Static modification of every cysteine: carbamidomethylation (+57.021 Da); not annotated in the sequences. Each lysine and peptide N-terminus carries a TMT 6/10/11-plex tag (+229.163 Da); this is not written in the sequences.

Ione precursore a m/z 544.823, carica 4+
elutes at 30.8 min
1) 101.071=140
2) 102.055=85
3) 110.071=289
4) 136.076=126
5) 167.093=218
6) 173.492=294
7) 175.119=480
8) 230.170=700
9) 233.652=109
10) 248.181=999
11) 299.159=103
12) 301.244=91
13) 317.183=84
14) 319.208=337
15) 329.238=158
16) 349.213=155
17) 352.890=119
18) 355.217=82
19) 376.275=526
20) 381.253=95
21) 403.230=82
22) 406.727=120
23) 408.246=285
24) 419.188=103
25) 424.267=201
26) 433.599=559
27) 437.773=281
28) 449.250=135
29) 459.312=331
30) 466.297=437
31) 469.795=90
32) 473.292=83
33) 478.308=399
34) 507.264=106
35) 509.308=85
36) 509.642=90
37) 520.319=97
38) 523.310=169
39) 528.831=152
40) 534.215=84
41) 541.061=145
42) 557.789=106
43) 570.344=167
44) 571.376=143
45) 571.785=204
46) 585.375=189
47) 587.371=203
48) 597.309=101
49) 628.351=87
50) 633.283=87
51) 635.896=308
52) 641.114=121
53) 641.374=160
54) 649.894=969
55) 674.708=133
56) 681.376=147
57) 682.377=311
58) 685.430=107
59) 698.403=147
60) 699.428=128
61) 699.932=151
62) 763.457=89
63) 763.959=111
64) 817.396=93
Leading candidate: RKPDTIEVQQM[Oxidation]K
Match probability: 99%
Elemental formula: C86[13C]12H169N22[15N]3O27S
Cleavages seen: 8 of 11
Measured neutral mass: 2175.263 Da
Fragment ions: 649.894 b7++ | 230.170 tag ion | 433.599 b7+++ | 376.275 y1 | 478.308 b4++ | 319.208 b4+++ | 459.312 y2-CH4SO | 587.371 y3-CH4SO | 585.375 b6++ | 523.310 y2 | 570.344 int. KPD | 528.831 b5++ | 699.932 b8++ 13C | 101.071 imm. Q | 699.428 b8++ | 352.890 b5+++ | 763.959 b9++ 13C | 520.319 b5-NH3++ | 469.795 b4-NH3++ | 509.642 b9+++ 13C | 763.457 b9++ | 102.055 imm. E | 509.308 b9+++

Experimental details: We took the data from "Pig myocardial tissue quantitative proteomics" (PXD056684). The sample was obtained from Sus scrofa domesticus. Protease: trypsin. Acquisition: HCD on Orbitrap Fusion.